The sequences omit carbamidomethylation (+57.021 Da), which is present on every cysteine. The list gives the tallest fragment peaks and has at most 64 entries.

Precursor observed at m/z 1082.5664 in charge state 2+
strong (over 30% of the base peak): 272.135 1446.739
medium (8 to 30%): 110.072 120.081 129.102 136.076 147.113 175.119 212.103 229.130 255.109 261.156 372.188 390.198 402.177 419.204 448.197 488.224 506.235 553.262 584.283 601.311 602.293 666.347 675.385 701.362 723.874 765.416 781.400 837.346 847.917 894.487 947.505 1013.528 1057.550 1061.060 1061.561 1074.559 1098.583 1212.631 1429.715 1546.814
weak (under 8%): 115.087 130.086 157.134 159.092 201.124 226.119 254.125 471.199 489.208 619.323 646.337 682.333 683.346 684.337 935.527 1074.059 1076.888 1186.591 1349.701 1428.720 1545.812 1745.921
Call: NR(cit)FSLVPHNYGLVLYENK (secure, 99%)
Modified residues: citrullination on R2 | Elemental formula: C100H150N26O28 | Calculated mass: 2163.1113 Da | Matched intensity: 68% | Protein match: Protein Niban 2 (NIBAN2, Q96TA1) | Location: 87-104 | Taxon: Homo sapiens | Precursor neutral mass: 2163.118 Da
Annotation: 110.072 imm. H, 120.081 imm. F, 129.102 y1-H2O, 130.086 y1-NH3, 136.076 imm. Y, 147.113 y1, 201.124 int(SL), 254.125 b2-H2O, 255.109 b2-NH3, 261.156 y2, 272.135 b2, 372.188 y3-H2O, 390.198 y3, 402.177 b3-NH3, 419.204 b3, 488.224 b4-H2O, 489.208 b4-NH3, 506.235 b4, 553.262 y4, 601.311 b5-H2O, 602.293 b5-NH3, 619.323 b5, 666.347 y5, 682.333 int(PHNYGL), 701.362 b6-NH3, 723.874 y12^2+, 765.416 y6, 935.527 y8, 1074.059 precursor-NH3^2+, 1074.559 precursor-NH3^2+ isotope, 1098.583 y9, 1212.631 y10, 1428.720 y12-H2O, 1429.715 y12-NH3, 1446.739 y12, 1545.812 y13, 1546.814 y13 isotope, 1745.921 y15

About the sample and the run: The specimen is from Homo sapiens. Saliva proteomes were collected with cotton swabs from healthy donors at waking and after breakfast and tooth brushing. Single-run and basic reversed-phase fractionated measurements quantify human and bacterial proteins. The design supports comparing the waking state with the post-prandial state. Recorded for this sample: material: saliva; clinical group: healthy; fraction: 4. The peptides come from proteins digested with trypsin. Fragmentation by HCD.